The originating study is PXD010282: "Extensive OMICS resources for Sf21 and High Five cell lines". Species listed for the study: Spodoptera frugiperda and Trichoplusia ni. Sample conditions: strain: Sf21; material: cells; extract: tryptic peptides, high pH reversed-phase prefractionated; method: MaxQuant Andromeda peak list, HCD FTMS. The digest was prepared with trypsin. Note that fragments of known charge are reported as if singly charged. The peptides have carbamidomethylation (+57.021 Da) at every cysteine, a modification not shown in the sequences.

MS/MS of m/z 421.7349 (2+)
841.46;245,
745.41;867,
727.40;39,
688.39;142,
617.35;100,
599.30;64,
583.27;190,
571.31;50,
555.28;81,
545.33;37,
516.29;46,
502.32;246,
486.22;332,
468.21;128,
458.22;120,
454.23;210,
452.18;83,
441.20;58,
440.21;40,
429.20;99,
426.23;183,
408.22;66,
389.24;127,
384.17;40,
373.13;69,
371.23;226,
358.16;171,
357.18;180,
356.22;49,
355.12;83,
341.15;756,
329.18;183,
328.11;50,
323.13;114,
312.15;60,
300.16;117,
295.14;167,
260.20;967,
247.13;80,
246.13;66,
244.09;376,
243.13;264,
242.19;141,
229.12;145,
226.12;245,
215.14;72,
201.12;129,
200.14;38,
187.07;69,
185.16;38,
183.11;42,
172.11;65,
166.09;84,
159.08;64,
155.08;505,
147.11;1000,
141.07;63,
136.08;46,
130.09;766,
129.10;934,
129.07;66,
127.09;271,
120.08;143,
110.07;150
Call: PGADLELK, 99%
Chemical formula: C37H63N9O13 | Intensity explained: 78% | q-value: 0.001 | Precursor neutral mass: 841.455 Da
Explained peaks: 127.09 (a2); 129.07 (internal-GA); 129.10 (y1-H2O); 130.09 (y1-NH3); 147.11 (y1); 155.08 (b2); 159.08 (internal-AD-CO); 187.07 (internal-AD); 201.12 (internal-DL-CO); 215.14 (internal-LE-CO); 226.12 (b3); 229.12 (internal-DL); 242.19 (y2-H2O); 243.13 (internal-LE); 244.09 (internal-GAD); 260.20 (y2); 300.16 (internal-ADL); 323.13 (b4-H2O); 341.15 (b4); 356.22 (internal-LEL); 357.18 (internal-GADL); 358.16 (internal-DLE); 371.23 (y3-H2O); 389.24 (y3); 426.23 (a5); 429.20 (internal-ADLE); 454.23 (b5); 502.32 (y4); 555.28 (a6); 583.27 (b6); 617.35 (y5); 688.39 (y6); 727.40 (y7-H2O); 745.41 (y7)